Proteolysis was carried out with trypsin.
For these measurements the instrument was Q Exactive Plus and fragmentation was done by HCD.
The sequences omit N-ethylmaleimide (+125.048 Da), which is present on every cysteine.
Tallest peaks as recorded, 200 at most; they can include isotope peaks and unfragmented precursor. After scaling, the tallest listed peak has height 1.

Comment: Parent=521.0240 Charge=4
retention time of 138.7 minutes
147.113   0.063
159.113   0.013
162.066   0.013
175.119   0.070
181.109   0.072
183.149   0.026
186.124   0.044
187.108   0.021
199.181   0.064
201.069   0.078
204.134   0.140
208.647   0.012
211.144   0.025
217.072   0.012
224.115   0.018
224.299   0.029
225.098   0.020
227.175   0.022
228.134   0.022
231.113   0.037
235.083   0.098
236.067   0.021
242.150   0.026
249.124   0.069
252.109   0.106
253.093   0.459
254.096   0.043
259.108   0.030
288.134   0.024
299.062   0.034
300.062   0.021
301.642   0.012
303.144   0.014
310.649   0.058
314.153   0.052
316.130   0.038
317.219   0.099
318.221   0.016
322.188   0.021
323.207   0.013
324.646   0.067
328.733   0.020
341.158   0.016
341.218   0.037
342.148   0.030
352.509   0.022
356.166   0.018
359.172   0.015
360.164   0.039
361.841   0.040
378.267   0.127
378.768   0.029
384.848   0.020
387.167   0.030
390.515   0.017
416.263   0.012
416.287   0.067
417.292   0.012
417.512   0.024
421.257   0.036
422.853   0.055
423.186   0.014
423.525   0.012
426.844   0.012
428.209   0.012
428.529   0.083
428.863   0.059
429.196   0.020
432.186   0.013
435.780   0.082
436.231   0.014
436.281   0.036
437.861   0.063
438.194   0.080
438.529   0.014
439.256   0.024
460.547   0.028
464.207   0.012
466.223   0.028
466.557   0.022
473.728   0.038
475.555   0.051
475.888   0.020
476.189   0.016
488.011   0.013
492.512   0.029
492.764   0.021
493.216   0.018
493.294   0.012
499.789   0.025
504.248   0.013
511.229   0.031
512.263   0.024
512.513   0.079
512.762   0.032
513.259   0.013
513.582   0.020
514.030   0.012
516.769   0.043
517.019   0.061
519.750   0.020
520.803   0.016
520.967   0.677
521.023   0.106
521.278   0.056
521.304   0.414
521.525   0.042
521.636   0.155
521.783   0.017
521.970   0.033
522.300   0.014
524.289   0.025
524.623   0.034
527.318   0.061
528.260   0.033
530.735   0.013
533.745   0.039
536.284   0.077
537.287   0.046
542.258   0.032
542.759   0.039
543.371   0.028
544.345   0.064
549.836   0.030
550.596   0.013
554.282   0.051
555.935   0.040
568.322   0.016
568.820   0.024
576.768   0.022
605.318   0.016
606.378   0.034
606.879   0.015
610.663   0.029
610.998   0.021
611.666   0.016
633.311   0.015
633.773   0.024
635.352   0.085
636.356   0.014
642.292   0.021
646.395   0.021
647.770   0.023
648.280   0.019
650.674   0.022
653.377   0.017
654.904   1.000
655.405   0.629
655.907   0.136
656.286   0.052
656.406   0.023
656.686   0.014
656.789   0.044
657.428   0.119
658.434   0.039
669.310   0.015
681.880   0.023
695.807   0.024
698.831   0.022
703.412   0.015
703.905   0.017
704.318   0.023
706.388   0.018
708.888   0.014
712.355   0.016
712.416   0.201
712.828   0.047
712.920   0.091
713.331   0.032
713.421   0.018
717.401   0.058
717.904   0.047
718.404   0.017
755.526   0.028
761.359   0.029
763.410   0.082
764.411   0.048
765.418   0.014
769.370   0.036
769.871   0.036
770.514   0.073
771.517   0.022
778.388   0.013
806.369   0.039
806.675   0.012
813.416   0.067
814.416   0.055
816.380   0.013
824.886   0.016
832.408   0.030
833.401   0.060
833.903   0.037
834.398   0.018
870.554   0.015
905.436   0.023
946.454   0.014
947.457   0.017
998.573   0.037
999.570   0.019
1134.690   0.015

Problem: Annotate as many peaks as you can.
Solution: 147.113 [y1] | 204.134 [y2] | 317.219 [y3] | 159.113 [y3^2] | 416.287 [y4] | 208.647 [y4^2] | 544.345 [y5] | 657.428 [y6] | 770.514 [y7] | 998.573 [y8] | 499.789 [y8^2] | 568.322 [y9^2] | 681.880 [y11^2] | 717.401 [y12^2] | 524.289 [y13^3] | 610.663 [y16^3] | 492.512 [y17^4] | 252.109 [b2] | 511.229 [b5] | 648.280 [b6] | 324.646 [b6^2] | 360.164 [b7^2] | 832.408 [b8] | 946.454 [b9] | 473.728 [b9^2] | 542.258 [b10^2] | 361.841 [b10^3] | 656.286 [b11^2] | 437.861 [b11^3] | 712.828 [b12^2] | 475.555 [b12^3] | 769.370 [b13^2] | 833.401 [b14^2] | 555.935 [b14^3] | 186.124 [y2-18] | 187.108 [y2-17] | 527.318 [y5-17] | 708.888 [y12-17^2] | 235.083 [b2-17] | 493.216 [b5-18] | 316.130 [b6-17^2] | 533.745 [b10-17^2] | 647.770 [b11-17^2] | 704.318 [b12-17^2] | 824.886 [b14-17^2] | 224.115 [a2] | 516.769 [precursor-17^4] | 521.023 [precursor^4] | 322.188 [int. HAL] | 341.218 [int. LQV] | 436.231 [int. HALN] | 318.221 [y3+i] | 417.292 [y4+i] | 438.194 [b11^3+i] | 438.529 [b11^3+2i] | 475.888 [b12^3+i] | 492.764 [y17^4+i] | 517.019 [precursor-17^4+i] | 521.278 [precursor^4+i] | 521.525 [precursor^4+2i] | 524.623 [y13^3+i] | 542.759 [b10^2+i] | 610.998 [y16^3+i] | 656.789 [b11^2+i] | 658.434 [y6+i] | 713.331 [b12^2+i] | 717.904 [y12^2+i] | 718.404 [y12^2+2i] | 769.871 [b13^2+i] | 771.517 [y7+i] | 833.903 [b14^2+i] | 834.398 [b14^2+2i] | 999.570 [y8+i]

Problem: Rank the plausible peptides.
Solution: NHSATHALNHCLLQVLGK [99%]
Probably co-isolated: HDPLLDDVIIVRR, 3+, precursor 520.97. Ions: 175.119 [y1] | 253.093 [b2] | 543.371 [y4] | 755.526 [y6] | 806.369 [b7] | 870.554 [y7] | 905.436 [b8]